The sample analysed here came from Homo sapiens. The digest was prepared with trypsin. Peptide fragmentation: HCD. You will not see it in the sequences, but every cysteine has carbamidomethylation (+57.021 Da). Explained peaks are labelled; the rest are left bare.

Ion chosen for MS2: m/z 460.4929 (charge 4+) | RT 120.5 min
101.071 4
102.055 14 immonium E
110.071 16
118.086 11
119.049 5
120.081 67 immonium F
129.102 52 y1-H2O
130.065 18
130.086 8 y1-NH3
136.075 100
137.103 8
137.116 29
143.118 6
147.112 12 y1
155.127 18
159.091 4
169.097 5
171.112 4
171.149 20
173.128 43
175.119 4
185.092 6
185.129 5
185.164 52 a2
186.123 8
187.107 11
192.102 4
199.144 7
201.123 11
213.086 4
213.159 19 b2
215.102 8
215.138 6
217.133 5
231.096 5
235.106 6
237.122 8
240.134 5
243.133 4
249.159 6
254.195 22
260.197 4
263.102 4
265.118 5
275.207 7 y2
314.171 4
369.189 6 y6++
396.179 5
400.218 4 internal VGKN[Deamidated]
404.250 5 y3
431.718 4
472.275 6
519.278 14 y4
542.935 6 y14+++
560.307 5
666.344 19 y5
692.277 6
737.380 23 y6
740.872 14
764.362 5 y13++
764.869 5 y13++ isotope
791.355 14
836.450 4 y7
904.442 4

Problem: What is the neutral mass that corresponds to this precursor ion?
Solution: In daltons, 1837.942, from (m/z − 1.00728) × 4.

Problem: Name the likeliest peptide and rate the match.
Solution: VLVGKN[Deamidated]FEDVAFDEKK
Confidence: 95%

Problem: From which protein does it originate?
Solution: Protein disulfide-isomerase (P4HB, P07237), residues 371 to 386.

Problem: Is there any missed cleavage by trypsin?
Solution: Cleavage was missed after K5 and K15, for a total of 2.